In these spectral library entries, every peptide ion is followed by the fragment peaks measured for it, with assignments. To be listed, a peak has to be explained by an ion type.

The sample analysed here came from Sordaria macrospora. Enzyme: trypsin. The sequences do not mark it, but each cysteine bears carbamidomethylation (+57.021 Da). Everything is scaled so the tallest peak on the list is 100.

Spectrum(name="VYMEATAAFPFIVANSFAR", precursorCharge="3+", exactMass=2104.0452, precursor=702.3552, mz_array=[764.403, 665.335, 1121.607, 877.491, 245.128, 1024.558, 594.301, 235.143, 263.140, 175.119, 966.440, 358.212, 837.385, 480.257, 1339.727, 984.443, 1268.674, 457.281, 819.371, 332.126, 648.311, 173.091, 424.152, 577.268, 244.130], intensity_array=[100, 79, 73, 69, 35, 34, 30, 23, 19, 11, 7, 6, 6, 6, 5, 5, 4, 4, 4, 4, 3, 3, 3, 3, 3], ion=["y7", "y6", "y10", "y8", "b2-H2O", "y9", "y5", "a2", "b2", "y1", "b9-H2O", "int PFI", "b8", "y4", "y12", "b9", "y11", "int PFIV", "b8-H2O", "int MEA", "y6-NH3", "int AT", "int YME", "y5-NH3", "int ATA"])
Estimated probability: 0.99

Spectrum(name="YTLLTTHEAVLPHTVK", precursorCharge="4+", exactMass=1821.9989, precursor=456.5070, mz_array=[136.076, 581.342, 187.144, 237.123, 1445.808, 1130.631, 993.571, 1332.728, 199.180, 864.531, 265.119, 215.139, 235.119, 694.425, 347.228, 793.490, 563.331, 239.114, 1427.790, 147.113, 247.107, 484.289, 197.129, 267.109, 227.176, 130.086, 975.557, 616.339, 129.102, 469.202, 340.161, 453.243, 368.157, 336.168, 360.192, 657.861, 322.151, 466.277, 246.182, 318.156, 676.408, 556.813, 207.124, 437.214, 347.714, 249.097, 211.119, 221.104, 607.334, 779.945, 377.549], intensity_array=[100, 59, 48, 30, 28, 25, 22, 19, 17, 17, 12, 12, 11, 10, 10, 9, 9, 9, 8, 7, 7, 6, 6, 6, 5, 5, 5, 5, 5, 4, 4, 4, 3, 3, 3, 3, 3, 3, 2, 2, 2, 2, 2, 2, 2, 1, 1, 1, 1, 1, 1], ion=["imm. Y", "y5", "int TL-CO", "a2", "y13", "y10", "y9", "y12", "int LL-CO", "y8", "b2", "int TL", "int PH", "y6", "y3", "y7", "y5-H2O", "int TH", "y13-H2O", "y1", "b2-H2O", "y4", "int TL-H2O", "int HE", "int LL", "y1-NH3", "y9-H2O", "y11++", "y1-H2O", "int TTHE", "int TTH", "int LTTH", "int THE", "int PHT", "b3-H2O", "y12-H2O++", "int TTH-H2O", "y4-H2O", "y2", "int PHT-H2O", "y6-H2O", "y10-H2O++", "int PH-CO", "int HEAV", "y6++", "int HE-H2O", "int TH-CO", "int TH-H2O", "y11-H2O++", "y14++", "y10+++"])
Estimated probability: 0.99

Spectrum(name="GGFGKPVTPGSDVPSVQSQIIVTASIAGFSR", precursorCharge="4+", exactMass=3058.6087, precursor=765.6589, mz_array=[909.481, 744.403, 1199.604, 537.277, 1008.552, 466.240, 737.392, 1100.534, 357.140, 808.433, 1121.633, 1234.718, 412.219, 650.362, 726.390, 1861.022, 627.308, 643.354, 456.208, 1449.812, 242.114, 266.150, 409.220, 447.233, 262.150, 499.250, 922.496, 1362.755, 1082.509, 319.138, 1181.589, 990.521, 298.175, 1182.564, 284.160, 591.299, 344.154, 720.381, 245.124, 520.244, 891.457, 1577.847], intensity_array=[100, 94, 94, 93, 89, 74, 74, 64, 57, 45, 39, 30, 28, 25, 25, 25, 24, 18, 16, 15, 9, 8, 7, 7, 6, 6, 6, 6, 5, 4, 4, 4, 4, 3, 3, 3, 3, 3, 3, 3, 2, 2], ion=["y9", "b8", "b13", "y5", "y10", "y4", "y7", "b12", "int PGSD", "y8", "y11", "y12", "b9-H2O++", "y6", "b8-H2O", "y18", "int PSVQSQ", "b7", "int PGSDV", "y14", "int PGS", "int VPS-H2O", "y3", "b5", "y2", "int PSVQS", "y18-NH3++", "y13", "b12-H2O", "b4", "b13-H2O", "y10-H2O", "int PVT", "b13-NH3", "int VPS", "b13-H2O++", "int QSQ", "y7-NH3", "y2-NH3", "y5-NH3", "y9-H2O", "y15"])
Estimated probability: 0.99

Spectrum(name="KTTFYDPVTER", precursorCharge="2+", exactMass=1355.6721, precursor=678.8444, mz_array=[601.330, 1127.537, 1228.586, 879.421, 1026.490, 716.357, 756.356, 175.119, 230.150, 212.139, 669.841, 1109.534, 1210.578, 101.106, 738.343, 405.210, 221.128, 584.302, 331.197, 120.081, 670.325, 641.329, 249.124, 450.270, 478.266, 213.123, 426.167, 136.075, 613.331, 460.255], intensity_array=[100, 48, 33, 27, 21, 16, 13, 9, 7, 7, 6, 5, 5, 4, 4, 3, 3, 3, 3, 3, 2, 2, 2, 2, 2, 2, 1, 1, 1, 1], ion=["y5", "y9", "y10", "y7", "y8", "y6", "b6", "y1", "b2", "b2-H2O", "precursor-H2O++", "y9-H2O", "y10-H2O", "a1", "b6-H2O", "y3", "int TF-CO", "y5-NH3", "b3", "imm. F", "precursor-NH3++", "b5", "int TF", "a4", "b4", "b2-NH3", "int FYD", "imm. Y", "a5", "b4-H2O"])
Estimated probability: 0.99

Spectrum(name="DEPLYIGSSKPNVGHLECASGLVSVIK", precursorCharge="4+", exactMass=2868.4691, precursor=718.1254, mz_array=[2252.203, 2139.124, 211.144, 217.082, 1779.946, 374.207, 1162.615, 1033.573, 1070.053, 245.077, 249.160, 802.506, 715.470, 446.298, 2082.068, 260.198, 1275.709, 805.762, 277.156, 873.536, 342.130, 216.135, 487.290, 545.368, 1382.695, 1469.769, 455.211, 875.817, 1061.553, 427.221, 1412.743, 1106.537, 618.275, 359.267, 658.440, 212.103, 357.214, 437.208, 324.119], intensity_array=[100, 76, 70, 65, 60, 49, 44, 37, 36, 35, 33, 28, 21, 20, 17, 16, 14, 13, 13, 12, 10, 8, 7, 7, 7, 7, 6, 5, 4, 4, 4, 3, 3, 3, 3, 2, 2, 2, 2], ion=["y22", "y21", "int PL", "a2", "y17", "int PLY", "y11", "y10", "y21++", "b2", "int LY-CO", "y8", "y7", "y4", "y20", "y2", "y12", "y23+++", "int LY", "y9", "b3", "int SK", "int PLYI", "y5", "b13-H2O", "y14", "b4", "y25+++", "y21-NH3++", "a4", "y13", "b21++", "b5", "y3", "y6", "int PN", "int SGLV", "b4-H2O", "b3-H2O"])
Estimated probability: 0.99